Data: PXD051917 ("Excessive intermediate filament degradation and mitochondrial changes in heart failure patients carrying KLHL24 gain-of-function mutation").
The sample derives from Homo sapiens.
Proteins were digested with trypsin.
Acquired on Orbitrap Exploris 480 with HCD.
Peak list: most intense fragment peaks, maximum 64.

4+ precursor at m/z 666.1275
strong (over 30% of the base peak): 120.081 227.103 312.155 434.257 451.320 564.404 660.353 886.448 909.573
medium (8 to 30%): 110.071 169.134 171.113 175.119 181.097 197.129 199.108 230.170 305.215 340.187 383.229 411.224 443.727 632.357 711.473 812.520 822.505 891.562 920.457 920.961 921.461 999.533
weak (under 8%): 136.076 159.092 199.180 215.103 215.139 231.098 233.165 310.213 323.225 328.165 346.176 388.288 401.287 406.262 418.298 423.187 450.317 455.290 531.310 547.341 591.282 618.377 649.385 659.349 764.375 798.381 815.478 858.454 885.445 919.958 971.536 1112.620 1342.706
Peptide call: (+304.21)-EPEPEIITEPVDVPTFLK(+304.21) - very high, 99%
Modified residues: a TMTpro tag on the N-terminus and a TMTpro tag on K18; Formula: C111[13C]14H199N21[15N]4O37; Precursor error: -0.0 ppm; Taxon: Homo sapiens
Peak identities: b3 660.353, b5 886.448, y1 451.320, internal PVD 312.155, b1 434.257, Imm-F 120.081, internal PE 227.103, y2 564.404, y5 909.573, internal PT 199.108, b6 999.533, internal PV 197.129, y3 711.473, internal PV-CO 169.134, internal PT-H2O 181.097, internal PT-CO 171.113, y4 812.520, internal PVDV 411.224, internal PEI 340.187, intact tag 305.215, y5-H2O 891.562, a3 632.357, internal PTF-H2O 328.165, a5 858.454, a1 406.262, internal IT 215.139, b2 531.310, internal TE 231.098, y5(2+) 455.290, a6 971.536, b7 1112.620, b9 1342.706, internal VD 215.103, internal PTF 346.176